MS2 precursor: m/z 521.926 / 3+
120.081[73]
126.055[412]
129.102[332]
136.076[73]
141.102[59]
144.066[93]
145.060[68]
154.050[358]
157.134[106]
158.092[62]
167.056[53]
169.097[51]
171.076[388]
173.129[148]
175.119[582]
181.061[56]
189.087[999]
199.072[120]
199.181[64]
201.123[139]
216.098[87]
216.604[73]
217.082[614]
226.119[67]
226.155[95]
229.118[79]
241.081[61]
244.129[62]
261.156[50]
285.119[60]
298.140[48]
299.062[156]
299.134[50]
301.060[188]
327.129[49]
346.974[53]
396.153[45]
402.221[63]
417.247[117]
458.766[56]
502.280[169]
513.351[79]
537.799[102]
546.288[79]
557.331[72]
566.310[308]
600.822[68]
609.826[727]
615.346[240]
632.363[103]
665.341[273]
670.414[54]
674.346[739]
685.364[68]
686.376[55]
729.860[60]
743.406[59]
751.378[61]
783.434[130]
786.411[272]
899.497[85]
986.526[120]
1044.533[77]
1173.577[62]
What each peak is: y1 +R (175.119); y3 +LE (417.247); y4 +E (546.288); y6²⁺ +TR (402.221); y7²⁺ +I (458.766); y8²⁺ +S (502.280); y9²⁺ +A (537.799); y10²⁺ +G (566.310); y11²⁺ +S (609.826); y12²⁺ +E (674.346); b2 +SE (217.082); y1-NH3 (158.092); y5-NH3 (685.364); y6-NH3 (786.411); y7-NH3 (899.497); y8-NH3 (986.526); y11-H2O²⁺ (600.822); y12-H2O²⁺ (665.341); y13-H2O²⁺ (729.860); b2-H2O (199.072); a2 (189.087); int(SG) (145.060); int(SI-CO) (173.129); int(SI) (201.123); int(SGA) (216.098)
Peptide matches:
1. SEESGASITRELER (prob. 99%)
Formula: C62H106N20O27 | Calculated mass: 1562.7536 Da | Explained intensity: 59% | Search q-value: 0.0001 | Measured neutral mass: 1562.756 Da | Cleavage: one end was not made by the enzyme

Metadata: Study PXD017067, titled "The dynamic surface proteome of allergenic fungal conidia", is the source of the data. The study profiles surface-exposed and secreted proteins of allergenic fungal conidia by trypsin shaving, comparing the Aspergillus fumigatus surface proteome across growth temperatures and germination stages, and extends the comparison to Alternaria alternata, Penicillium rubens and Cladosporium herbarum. Live conidia washed in ammonium bicarbonate, shaved with trypsin for 5 min, filtered and dried; secreted proteins purified by C4 SPE and digested. Nano-RSLC C18 reversed-phase, Q Exactive Plus/HF, positive mode, Top10 DDA with HCD. The sample: organism: Alternaria alternata; material: resting conidia. Protein digestion was performed with trypsin.